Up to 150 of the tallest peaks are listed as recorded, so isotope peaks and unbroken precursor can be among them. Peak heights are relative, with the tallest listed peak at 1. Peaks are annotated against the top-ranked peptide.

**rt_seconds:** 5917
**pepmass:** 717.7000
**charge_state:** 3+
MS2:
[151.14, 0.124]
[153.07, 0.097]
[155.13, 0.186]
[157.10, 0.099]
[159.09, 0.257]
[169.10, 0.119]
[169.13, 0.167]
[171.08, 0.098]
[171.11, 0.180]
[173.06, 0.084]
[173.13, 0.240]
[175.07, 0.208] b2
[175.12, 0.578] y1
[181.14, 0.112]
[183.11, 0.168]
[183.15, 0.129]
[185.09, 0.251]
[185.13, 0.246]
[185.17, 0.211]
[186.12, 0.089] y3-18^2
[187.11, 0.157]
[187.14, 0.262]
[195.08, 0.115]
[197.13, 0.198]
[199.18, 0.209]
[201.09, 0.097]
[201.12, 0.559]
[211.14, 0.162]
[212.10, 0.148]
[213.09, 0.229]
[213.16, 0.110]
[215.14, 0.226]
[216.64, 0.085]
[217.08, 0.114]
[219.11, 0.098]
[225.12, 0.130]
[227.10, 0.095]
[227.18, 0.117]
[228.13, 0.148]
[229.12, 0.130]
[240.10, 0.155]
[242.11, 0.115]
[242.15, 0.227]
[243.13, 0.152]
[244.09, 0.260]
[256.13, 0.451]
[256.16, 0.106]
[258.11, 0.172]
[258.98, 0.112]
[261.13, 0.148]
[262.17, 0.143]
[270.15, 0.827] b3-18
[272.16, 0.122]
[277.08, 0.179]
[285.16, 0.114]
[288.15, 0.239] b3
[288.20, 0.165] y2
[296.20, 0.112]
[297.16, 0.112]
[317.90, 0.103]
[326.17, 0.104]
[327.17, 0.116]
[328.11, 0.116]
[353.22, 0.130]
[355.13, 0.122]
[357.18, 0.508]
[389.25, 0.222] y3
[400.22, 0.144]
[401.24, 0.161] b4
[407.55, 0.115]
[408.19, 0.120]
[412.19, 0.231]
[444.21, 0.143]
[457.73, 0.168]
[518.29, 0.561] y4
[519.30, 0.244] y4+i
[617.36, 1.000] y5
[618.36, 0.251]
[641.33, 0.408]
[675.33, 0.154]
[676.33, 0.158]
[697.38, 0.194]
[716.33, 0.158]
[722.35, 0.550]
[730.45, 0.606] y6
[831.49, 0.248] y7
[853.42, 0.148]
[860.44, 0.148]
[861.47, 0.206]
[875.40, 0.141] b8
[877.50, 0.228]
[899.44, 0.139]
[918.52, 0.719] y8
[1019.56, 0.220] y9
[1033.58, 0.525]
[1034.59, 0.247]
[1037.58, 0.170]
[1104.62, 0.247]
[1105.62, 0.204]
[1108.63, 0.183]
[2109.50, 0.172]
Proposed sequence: SSLLSEEQ(+0.98)QETSTLVETIR - 55%; else SSLLSEEQQETSTLVETIR via the M+1 peak - 40%; else SSLLSEEQQ(+0.98)ETSTLVETIR - 5%
Protein: DENN domain-containing protein 4C (DENND4C, Q5VZ89)
Protein positions: 1798-1816
Organism: Homo sapiens
Measured neutral mass: 2150.078 Da

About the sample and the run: The sample derives from Homo sapiens. Conditions of this sample: material: cultured cells; fraction: HILIC fraction 9. Peptides were generated by digestion with trypsin. MS2 fragmentation method: HCD.